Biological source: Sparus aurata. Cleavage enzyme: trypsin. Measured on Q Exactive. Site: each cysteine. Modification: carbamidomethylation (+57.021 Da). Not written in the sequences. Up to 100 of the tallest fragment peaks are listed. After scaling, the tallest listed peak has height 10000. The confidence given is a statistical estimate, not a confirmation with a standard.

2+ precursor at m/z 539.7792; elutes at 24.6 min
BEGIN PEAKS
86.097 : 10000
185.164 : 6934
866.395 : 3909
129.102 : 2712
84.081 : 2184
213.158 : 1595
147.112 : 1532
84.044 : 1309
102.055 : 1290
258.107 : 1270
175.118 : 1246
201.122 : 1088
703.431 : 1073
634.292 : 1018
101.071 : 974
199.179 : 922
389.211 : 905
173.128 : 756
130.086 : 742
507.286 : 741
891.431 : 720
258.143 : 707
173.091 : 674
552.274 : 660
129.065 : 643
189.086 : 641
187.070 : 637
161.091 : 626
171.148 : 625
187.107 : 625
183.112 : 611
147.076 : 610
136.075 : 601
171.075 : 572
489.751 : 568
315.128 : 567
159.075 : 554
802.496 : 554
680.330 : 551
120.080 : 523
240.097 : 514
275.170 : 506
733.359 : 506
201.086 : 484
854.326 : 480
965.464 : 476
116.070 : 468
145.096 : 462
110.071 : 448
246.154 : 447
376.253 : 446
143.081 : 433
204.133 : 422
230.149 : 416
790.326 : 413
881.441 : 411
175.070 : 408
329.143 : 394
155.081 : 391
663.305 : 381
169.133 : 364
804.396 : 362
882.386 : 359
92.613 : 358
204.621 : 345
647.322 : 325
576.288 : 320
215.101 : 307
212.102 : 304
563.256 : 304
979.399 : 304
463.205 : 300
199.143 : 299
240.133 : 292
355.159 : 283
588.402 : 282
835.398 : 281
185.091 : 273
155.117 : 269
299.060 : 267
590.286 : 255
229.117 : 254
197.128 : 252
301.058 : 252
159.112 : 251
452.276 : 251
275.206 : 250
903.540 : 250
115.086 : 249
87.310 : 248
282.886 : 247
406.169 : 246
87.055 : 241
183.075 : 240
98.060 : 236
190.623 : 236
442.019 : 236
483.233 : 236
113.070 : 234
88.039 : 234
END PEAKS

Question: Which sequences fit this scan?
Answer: LVGEQYNQK
P(correct): 0.99

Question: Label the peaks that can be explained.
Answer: imm E-H2O (84.044) | imm K-NH3 (84.081) | imm L/I (86.097) | imm N (87.055) | imm Q (101.071) | imm E (102.055) | y1-H2O (129.102) | y1-NH3 (130.086) | imm Y (136.075) | y1 (147.112) | internal GE-CO (159.075) | a2 (185.164) | internal GE (187.070) | b2 (213.158) | internal EQ-H2O (240.097) | internal EQ (258.107) | y2-NH3 (258.143) | y2 (275.170) | internal GEQ (315.128) | y3 (389.211) | internal QYN (406.169) | y8++ (483.233) | y4 (552.274) | y5-NH3 (663.305) | y5 (680.330) | y7 (866.395) | y8 (965.464)

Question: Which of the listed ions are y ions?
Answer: y1, y2, y3, y4, y5, y7 and y8.

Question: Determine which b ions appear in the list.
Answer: b2.

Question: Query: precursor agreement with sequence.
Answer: Theoretical m/z = 539.7800, thus error = -1.5 ppm.

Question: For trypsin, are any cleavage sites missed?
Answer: Zero.